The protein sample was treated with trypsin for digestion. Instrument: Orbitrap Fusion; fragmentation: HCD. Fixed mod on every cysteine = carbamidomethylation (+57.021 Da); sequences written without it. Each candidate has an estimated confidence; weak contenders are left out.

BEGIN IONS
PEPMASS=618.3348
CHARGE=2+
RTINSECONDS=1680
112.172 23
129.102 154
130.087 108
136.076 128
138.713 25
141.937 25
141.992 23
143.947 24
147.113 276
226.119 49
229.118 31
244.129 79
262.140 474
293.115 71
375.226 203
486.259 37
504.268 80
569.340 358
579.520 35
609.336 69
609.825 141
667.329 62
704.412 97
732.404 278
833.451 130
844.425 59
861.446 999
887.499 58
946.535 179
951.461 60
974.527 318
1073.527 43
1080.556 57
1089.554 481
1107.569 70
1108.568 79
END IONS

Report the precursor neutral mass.
With 1.00728 as the proton mass, (m/z − 1.00728) × 2 = 1234.655 Da.

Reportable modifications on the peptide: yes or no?
No.

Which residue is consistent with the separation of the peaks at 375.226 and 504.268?
Measured gap 129.042 versus residue mass 129.043: a match to glutamate (E).

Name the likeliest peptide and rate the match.
#1 RGELLYEIDK: very strong, 99%

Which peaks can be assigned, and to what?
147.113	y(1)
262.140	y(2)
375.226	y(3)
504.268	y(4)
667.329	y(5)
569.340	b(5)
732.404	b(6)
861.446	b(7)
974.527	b(8)
1089.554	b(9)
129.102	y(1)-H2O
130.087	y(1)-NH3
244.129	y(2)-H2O
486.259	y(4)-H2O
844.425	b(7)-NH3
704.412	a(6)
833.451	a(7)
946.535	a(8)
609.336	prec-H2O^2
609.825	prec-NH3^2
229.118	internal ID
293.115	internal YE
136.076	imm(Y)

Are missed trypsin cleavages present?
The missed-cleavage count is 1, with no cut after R1.

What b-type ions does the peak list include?
b5, b6, b7, b8 and b9.